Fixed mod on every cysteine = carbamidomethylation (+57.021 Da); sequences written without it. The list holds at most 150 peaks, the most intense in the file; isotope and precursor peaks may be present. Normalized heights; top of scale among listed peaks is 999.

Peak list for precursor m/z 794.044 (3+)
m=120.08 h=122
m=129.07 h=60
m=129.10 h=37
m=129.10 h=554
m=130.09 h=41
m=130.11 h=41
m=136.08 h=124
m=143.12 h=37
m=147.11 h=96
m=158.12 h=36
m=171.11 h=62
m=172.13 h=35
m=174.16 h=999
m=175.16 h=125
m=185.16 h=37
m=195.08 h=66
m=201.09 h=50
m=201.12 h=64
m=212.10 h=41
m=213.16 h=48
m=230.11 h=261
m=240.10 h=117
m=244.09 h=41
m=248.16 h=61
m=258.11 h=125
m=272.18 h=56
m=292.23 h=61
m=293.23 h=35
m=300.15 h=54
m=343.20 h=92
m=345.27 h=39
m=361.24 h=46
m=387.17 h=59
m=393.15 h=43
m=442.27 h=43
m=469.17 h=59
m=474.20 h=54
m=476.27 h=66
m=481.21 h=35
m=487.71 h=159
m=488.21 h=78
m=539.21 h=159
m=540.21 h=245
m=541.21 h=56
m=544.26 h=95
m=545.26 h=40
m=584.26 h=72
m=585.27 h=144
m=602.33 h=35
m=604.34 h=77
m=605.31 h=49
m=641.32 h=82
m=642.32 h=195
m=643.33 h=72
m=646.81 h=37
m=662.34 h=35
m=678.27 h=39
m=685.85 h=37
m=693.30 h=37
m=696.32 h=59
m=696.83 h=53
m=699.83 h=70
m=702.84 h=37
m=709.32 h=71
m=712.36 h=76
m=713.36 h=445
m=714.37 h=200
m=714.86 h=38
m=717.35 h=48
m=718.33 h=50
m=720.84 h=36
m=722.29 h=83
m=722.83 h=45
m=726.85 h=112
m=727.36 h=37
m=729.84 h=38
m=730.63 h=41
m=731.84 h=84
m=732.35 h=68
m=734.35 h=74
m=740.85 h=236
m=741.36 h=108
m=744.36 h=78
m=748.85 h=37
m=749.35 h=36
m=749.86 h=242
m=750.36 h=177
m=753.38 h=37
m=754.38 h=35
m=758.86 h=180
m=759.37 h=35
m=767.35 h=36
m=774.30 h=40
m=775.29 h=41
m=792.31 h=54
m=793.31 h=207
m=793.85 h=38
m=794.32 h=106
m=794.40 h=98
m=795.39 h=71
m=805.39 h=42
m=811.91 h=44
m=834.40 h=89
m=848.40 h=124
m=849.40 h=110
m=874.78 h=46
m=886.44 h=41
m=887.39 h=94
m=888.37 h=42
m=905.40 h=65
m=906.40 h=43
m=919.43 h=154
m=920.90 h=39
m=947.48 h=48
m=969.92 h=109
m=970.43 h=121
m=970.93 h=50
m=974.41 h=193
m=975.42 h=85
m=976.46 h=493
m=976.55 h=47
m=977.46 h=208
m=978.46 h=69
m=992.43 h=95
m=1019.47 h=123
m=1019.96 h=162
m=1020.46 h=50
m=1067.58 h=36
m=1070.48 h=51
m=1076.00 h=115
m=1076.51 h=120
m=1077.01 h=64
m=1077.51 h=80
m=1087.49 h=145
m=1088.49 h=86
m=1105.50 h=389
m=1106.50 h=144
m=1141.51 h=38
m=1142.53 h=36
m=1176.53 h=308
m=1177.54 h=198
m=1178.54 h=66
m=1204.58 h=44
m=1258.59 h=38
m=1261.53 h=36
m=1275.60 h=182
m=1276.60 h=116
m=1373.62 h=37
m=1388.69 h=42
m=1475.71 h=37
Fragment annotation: y1 (147.11); y2 (248.16); y3 (361.24); y4 (476.27); y5 (605.31); y6 (734.35); y7 (848.40); y8 (919.43); y9 (976.46); y11 (1176.53); y13 (1388.69); y14 (1475.71); b2 (258.11); b6 (678.27); b7 (792.31); b8 (905.40); b9 (992.43); b10 (1105.50); b11 (1204.58); y1-H2O (129.10); y1-NH3 (130.09); y13-H2O++ (685.85); y14-NH3++ (729.84); b2-H2O (240.10); b3-H2O (387.17); b4-H2O (474.20); b7-H2O (774.30); b7-NH3 (775.29); b8-H2O (887.39); b8-NH3 (888.37); b9-H2O (974.41); b10-H2O (1087.49); b12-NH3 (1258.59); a2 (230.11); internal VAE (300.15); imm(F) (120.08); y1-H2O 13C (130.11); y7 13C (849.40); b8 13C (906.40); b9-H2O 13C (975.42); y9 13C (977.46); y9 13C2 (978.46); b10-H2O 13C (1088.49); b10 13C (1106.50); y11 13C (1177.54); y11 13C2 (1178.54)
ID: EQFSGENISIVAEGANEEDLTK [0.99]
Backbone bonds with an ion: 16 of 21 | From protein: Cytochrome b-c1 complex subunit 2, mitochondrial (QCR2, P83782) | Residues: 178-199 | Precursor neutral mass: 2379.110 Da | Order taken from the database: E1-Q2, F3-E6, A12-E13

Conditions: Species sampled: Candida albicans. The sample: strain: SC5314; material: biofilm-derived extracellular vesicles; medium: RPMI 1640 with HEPES; time: 48 h biofilm growth. Digestion of the proteins employed trypsin. MS instrument: Q Exactive HF.